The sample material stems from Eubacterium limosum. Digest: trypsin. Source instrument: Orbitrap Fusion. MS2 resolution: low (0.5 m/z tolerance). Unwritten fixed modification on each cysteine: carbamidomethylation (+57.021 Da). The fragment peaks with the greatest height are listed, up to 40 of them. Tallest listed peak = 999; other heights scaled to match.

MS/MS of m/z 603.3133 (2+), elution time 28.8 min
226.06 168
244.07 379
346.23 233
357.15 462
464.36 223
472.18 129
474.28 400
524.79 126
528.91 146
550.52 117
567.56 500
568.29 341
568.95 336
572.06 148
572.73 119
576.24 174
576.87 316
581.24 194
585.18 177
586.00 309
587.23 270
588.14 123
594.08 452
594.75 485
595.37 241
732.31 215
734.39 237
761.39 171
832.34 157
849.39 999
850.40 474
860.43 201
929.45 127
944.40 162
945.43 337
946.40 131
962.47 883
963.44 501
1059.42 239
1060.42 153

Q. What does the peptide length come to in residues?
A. 10 residues in total.

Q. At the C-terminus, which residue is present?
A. Lysine, i.e. K.

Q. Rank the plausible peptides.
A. {"NEIDFLQAQK": 0.99}

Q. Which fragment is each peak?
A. 346.23 (y3) | 474.28 (y4) | 734.39 (y6) | 849.39 (y7) | 962.47 (y8) | 244.07 (b2) | 357.15 (b3) | 472.18 (b4) | 732.31 (b6) | 860.43 (b7) | 1059.42 (b9) | 944.40 (y8-H2O) | 226.06 (b2-H2O) | 832.34 (y7-NH3 or a7) | 594.75 (parent-H2O++) | 850.40 (y7 M+1) | 963.44 (y8 M+1) | 1060.42 (b9 M+1)

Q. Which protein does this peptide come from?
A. Sugar-binding domain-containing protein (PTZ04_14505, A0ABT5UR84), residues 74 to 83 (shared; other genes: 2).

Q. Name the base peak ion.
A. Ion y7 is the peak at m/z 849.39: the last 7 residues (DFLQAQK), charge 1+.

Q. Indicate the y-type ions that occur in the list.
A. y3, y4, y6, y7 and y8.

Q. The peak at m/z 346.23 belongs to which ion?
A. The peak at m/z 346.23 comes from y3, that is, the last 3 residues (AQK), charge 1+.